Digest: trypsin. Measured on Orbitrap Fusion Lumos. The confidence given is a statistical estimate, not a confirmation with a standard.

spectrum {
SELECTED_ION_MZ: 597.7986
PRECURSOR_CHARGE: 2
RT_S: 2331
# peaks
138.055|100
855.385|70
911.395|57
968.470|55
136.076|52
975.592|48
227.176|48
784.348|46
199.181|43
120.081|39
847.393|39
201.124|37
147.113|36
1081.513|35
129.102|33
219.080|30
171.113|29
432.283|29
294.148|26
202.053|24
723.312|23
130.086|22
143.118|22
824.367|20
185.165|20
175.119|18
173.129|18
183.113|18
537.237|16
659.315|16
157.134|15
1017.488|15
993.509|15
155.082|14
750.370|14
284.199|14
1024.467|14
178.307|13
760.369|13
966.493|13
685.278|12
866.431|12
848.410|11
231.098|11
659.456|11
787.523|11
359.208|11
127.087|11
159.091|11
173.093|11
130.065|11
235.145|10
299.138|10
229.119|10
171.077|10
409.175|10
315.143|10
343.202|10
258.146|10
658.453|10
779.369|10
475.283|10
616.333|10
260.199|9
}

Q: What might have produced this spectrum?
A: LGISTWQDM(+15.99)K, almost certain, 99%

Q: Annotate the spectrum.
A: 147.113: y1, 294.148: y2, 409.175: y3, 537.237: y4, 723.312: y5, 824.367: y6, 911.395: y7, 1024.467: y8, 1081.513: y9, 171.113: b2, 284.199: b3, 129.102: y1-H2O, 130.086: y1-NH3, 659.315: y5-CH4SO, 847.393: y7-CH4SO, 143.118: a2, 258.146: int GIS, 159.091: imm. W